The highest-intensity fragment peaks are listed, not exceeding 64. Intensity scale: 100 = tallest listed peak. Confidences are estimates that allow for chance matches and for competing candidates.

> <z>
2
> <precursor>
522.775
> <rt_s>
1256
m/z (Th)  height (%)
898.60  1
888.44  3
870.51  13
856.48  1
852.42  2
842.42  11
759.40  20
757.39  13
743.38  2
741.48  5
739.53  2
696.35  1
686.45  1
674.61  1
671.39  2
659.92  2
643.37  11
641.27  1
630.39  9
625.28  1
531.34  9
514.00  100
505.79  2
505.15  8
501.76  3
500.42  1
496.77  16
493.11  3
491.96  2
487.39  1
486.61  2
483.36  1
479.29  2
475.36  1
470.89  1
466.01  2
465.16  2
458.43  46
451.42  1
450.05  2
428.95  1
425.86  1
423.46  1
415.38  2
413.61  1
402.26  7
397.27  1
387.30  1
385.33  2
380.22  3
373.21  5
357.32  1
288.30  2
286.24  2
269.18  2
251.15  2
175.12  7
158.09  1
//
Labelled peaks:
ion	m/z
y1	175.12
y3	402.26
y4	531.34
y5	630.39
y6	759.40
y6++	380.22
y7++	458.43
b2	286.24
b3	415.38
b5	643.37
b6	757.39
b7	870.51
y6-H2O	741.48
a7	842.42
precursor-H2O++	514.00
Peptide: EREVENIR
Probability correct: 99%
PTMs: none
Elemental formula: C42H73N15O16
Share of listed intensity explained: 73%
Bonds covered: 7 of 7
Observed mass: 1043.535 Da

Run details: Protease for the digest: trypsin. Instrument = Orbitrap Fusion Lumos. Fragments were measured at unit resolution, so match them within 0.5 m/z.